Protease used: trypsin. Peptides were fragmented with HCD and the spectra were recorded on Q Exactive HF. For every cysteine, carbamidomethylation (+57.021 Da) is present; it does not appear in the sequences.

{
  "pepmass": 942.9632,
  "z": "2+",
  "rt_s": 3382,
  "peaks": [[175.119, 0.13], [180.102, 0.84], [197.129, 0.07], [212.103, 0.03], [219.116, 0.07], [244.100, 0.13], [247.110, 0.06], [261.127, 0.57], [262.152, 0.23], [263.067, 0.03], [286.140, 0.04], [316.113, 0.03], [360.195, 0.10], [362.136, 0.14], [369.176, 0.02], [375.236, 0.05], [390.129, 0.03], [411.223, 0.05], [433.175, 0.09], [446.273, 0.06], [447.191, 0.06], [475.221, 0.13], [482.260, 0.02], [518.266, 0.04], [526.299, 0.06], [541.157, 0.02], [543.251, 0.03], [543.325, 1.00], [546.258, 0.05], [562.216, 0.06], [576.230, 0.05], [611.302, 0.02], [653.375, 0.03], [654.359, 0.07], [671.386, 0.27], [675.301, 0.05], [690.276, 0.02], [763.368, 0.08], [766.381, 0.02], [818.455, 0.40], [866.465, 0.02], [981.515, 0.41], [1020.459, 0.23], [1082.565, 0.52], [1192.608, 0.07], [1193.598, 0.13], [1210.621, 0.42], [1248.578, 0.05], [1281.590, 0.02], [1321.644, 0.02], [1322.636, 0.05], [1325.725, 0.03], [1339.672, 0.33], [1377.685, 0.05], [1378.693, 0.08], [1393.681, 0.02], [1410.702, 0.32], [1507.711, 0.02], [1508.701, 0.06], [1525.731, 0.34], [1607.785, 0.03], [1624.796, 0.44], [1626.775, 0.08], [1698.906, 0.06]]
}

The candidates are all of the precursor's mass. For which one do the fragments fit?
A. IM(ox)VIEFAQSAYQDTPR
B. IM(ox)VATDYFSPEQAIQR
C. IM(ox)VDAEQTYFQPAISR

The answer is C.

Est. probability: 99%
Peak labels: [(175.119, "y1"), (197.129, "b2-CH4SO"), (219.116, "internal M(ox)V-CO"), (247.110, "internal M(ox)V"), (261.127, "b2"), (262.152, "y2"), (286.140, "internal VDA"), (316.113, "internal DAE"), (360.195, "b3"), (362.136, "internal M(ox)VD"), (375.236, "y3"), (411.223, "b4-CH4SO"), (433.175, "internal M(ox)VDA"), (446.273, "y4"), (475.221, "b4"), (482.260, "y8-H2O++"), (518.266, "a5"), (526.299, "y5-NH3"), (543.325, "y5"), (546.258, "b5"), (611.302, "b6-CH4SO"), (653.375, "y6-H2O"), (654.359, "y6-NH3"), (671.386, "y6"), (675.301, "b6"), (763.368, "y13++"), (818.455, "y7"), (981.515, "y8"), (1082.565, "y9"), (1192.608, "y10-H2O"), (1193.598, "y10-NH3"), (1210.621, "y10"), (1321.644, "y11-H2O"), (1322.636, "y11-NH3"), (1339.672, "y11"), (1393.681, "y12-NH3"), (1410.702, "y12"), (1507.711, "y13-H2O"), (1508.701, "y13-NH3"), (1525.731, "y13"), (1607.785, "y14-NH3"), (1624.796, "y14")]